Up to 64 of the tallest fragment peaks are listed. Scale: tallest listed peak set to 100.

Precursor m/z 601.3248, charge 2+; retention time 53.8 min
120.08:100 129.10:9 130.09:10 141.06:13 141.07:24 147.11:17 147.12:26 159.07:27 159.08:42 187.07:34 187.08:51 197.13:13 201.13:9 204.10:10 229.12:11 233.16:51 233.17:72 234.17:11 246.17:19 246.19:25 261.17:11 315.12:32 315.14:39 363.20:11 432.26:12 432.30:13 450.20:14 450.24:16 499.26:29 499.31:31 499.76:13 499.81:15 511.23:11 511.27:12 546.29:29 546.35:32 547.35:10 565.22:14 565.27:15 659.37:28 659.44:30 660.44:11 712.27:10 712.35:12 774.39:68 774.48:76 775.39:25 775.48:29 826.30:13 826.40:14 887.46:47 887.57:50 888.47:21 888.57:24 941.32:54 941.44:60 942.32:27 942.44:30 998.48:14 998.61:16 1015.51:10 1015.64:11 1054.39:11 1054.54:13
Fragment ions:
- y1, 147.12
- y2, 246.19
- y4, 432.30
- y5, 546.35
- y6, 659.44
- y7, 774.48
- y8, 887.57
- y9, 1015.64
- b2, 187.08
- b3, 315.14
- y1-H2O, 129.10
- y1-NH3, 130.09
- y2-NH3, 229.12
- a2, 159.08
- y5 iso1, 547.35
- y6 iso1, 660.44
- y7 iso1, 775.39
- y8 iso1, 888.47
Best match: GEQLDINSVVK, probability 99%
Calculated monoisotopic mass: 1200.6350 Da
Error: +0.0 ppm
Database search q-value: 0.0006
Measured neutral mass: 1200.635 Da

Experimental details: Digested with trypsin. Instrument used: Orbitrap Fusion Lumos. Fragment m/z values are accurate only to about 0.5.